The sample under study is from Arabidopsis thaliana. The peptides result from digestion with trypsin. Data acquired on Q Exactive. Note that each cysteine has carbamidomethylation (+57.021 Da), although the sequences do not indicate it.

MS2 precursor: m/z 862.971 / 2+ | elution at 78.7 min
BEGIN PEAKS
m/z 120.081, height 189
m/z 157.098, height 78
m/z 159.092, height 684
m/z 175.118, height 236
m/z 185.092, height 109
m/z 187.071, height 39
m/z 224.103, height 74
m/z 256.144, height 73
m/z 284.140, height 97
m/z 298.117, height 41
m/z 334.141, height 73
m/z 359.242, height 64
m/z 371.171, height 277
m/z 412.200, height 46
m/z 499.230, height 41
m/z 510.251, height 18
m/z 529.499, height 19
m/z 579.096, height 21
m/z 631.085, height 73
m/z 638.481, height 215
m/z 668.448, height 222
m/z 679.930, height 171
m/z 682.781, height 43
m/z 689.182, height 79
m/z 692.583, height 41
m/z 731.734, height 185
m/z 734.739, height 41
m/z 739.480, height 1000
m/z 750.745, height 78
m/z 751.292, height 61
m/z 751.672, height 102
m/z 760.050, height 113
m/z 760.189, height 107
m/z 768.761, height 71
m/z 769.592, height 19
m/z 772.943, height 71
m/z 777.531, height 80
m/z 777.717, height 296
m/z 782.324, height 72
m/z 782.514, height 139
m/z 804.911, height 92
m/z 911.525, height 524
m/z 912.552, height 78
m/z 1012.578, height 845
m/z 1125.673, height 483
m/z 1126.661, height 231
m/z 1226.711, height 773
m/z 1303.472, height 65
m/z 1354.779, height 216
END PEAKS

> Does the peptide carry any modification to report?
None to report.

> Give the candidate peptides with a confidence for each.
SPWQTLTGDAPLVIAR
Est. probability: 0.99

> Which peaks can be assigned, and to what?
175.118 [y1], 359.242 [y3], 668.448 [y6], 739.480 [y7], 911.525 [y9], 1012.578 [y10], 1125.673 [y11], 1226.711 [y12], 1354.779 [y13], 185.092 [b2], 371.171 [b3], 499.230 [b4], 157.098 [a2], 187.071 [DA internal], 256.144 [PW-CO internal], 284.140 [PW internal], 412.200 [PWQ internal], 159.092 [Imm-W]

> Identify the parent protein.
Glycerophosphodiester phosphodiesterase GDPDL4 (GDPDL4, Q9FJ62), residues 40 to 55 (not unique: other genes encoding it, 3).

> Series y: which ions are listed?
y1, y3, y6, y7, y9, y10, y11, y12 and y13.